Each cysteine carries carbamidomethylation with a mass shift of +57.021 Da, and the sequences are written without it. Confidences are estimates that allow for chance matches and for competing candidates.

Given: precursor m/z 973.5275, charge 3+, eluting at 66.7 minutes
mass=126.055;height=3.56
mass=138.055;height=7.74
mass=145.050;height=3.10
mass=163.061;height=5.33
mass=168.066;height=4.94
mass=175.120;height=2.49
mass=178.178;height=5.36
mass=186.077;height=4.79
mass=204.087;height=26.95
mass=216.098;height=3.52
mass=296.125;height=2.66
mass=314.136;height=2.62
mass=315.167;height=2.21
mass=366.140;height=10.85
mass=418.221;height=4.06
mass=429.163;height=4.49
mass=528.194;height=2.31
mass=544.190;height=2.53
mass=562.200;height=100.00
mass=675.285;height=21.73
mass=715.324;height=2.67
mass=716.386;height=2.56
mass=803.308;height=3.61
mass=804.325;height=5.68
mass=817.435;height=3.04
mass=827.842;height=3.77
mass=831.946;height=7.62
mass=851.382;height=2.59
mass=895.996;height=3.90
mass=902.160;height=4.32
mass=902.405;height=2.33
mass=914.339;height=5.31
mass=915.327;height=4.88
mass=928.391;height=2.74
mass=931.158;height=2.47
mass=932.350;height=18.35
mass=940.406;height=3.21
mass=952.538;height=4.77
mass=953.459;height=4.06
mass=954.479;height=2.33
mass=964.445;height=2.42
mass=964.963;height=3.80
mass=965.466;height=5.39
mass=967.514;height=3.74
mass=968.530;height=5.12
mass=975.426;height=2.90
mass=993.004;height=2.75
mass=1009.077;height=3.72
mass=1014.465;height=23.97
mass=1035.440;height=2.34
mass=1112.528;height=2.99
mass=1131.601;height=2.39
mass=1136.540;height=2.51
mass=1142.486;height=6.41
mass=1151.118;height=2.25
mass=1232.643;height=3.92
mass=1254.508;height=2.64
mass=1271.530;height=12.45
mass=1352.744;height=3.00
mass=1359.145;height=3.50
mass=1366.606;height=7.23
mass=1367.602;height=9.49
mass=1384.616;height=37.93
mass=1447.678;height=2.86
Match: SQVETEDLILKPGVVHVIDIDRGEEK [90%]
Modifications: none
Molecular formula: C127H212N34O44
Theoretical neutral mass: 2917.5397 Da
Precursor mass error: +7.2 ppm
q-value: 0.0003
Source protein: Aquaporin-4 (Aqp4, P55088)
Position in protein: 285-310
Species: Mus musculus
Neutral mass: 2917.561 Da
Peak labels:
831.946 → y15 2+
952.538 → y17 2+
895.996 → y16 2+
967.514 → precursor-H2O 3+
1009.077 → y18 2+
216.098 → b2
902.405 → b8
1151.118 → b21 2+
315.167 → b3

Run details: Conditions of this sample: organism: Mus musculus; material: brain; treatment: sialidase. Proteolytic enzyme: trypsin. Precursors were fragmented using HCD; instrument: Orbitrap Fusion Lumos.